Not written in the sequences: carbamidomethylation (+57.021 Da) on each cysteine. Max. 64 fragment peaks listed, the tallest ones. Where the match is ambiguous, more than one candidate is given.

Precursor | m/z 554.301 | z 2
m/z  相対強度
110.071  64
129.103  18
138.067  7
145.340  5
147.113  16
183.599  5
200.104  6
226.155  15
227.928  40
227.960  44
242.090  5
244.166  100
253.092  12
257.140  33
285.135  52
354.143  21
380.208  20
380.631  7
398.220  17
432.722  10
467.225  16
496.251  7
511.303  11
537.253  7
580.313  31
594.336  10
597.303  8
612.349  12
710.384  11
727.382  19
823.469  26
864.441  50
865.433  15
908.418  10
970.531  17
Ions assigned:
110.071: immonium H
129.103: y1-H2O+
147.113: y1+
226.155: y2-H2O+
244.166: y2+
253.092: internal-HD
257.140: a2+
285.135: b2+
354.143: internal-THD
380.208: b3-H2O+
398.220: b3+
432.722: b7++
467.225: internal-LTHD
496.251: y4+
511.303: b4+
594.336: b5-H2O+
597.303: y5+
612.349: b5+
710.384: y6+
823.469: y7+
864.441: b7+
970.531: y8+
Putative IDs:
- HFILTHDPK - 99%
Chemical formula: C52H78N14O13
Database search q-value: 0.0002

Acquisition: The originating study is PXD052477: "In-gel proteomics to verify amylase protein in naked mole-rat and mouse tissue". Species in the dataset: Mus musculus and Heterocephalus glaber. Conditions of this sample: extract: in-gel tryptic digest. Protease: trypsin. Tandem mass spectra were obtained on Orbitrap Exploris 480 by means of HCD fragmentation.